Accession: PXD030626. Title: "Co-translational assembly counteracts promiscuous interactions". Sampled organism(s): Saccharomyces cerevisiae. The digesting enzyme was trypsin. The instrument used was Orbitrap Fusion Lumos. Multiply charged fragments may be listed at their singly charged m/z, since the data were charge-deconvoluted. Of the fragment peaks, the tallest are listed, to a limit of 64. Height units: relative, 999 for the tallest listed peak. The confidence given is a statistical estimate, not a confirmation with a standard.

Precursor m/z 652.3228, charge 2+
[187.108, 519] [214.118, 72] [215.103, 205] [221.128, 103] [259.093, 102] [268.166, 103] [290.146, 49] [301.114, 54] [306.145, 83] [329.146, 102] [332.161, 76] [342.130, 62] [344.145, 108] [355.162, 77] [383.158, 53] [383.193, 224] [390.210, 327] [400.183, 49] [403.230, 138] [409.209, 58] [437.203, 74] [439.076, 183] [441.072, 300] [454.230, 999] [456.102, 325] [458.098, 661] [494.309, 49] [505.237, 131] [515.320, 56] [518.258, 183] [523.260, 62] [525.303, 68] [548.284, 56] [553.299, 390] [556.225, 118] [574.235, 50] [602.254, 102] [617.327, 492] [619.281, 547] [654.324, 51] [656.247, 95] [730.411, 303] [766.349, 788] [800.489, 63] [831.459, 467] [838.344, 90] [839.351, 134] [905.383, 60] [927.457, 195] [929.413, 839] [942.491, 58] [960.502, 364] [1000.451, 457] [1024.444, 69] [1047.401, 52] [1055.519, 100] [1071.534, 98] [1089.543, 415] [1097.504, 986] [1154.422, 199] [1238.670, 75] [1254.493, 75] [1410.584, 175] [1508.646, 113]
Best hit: DVEETIVDLDR
Reliability: near certain
Molecular formula: C54H90N14O23
Theoretical neutral mass: 1302.6303 Da
Bonds covered: 8 of 10
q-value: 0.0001
Protein match: t-SNARE affecting a late Golgi compartment protein 1 (TLG1, Q03322)
Protein's organism: Saccharomyces cerevisiae
Measured neutral mass: 1302.631 Da
Residues the ladder does not order: D1-V2, D10-R11
Fragment annotation: y2 = 290.15; y3 = 403.23; y4 = 518.26; y5 = 617.33; y6 = 730.41; y7 = 831.46; y8 = 960.50; y9 = 1089.54; b2 = 215.10; b3 = 344.15; b5 = 574.24; y8-H2O = 942.49; y9-H2O = 1071.53; b5-H2O = 556.23; a2 = 187.11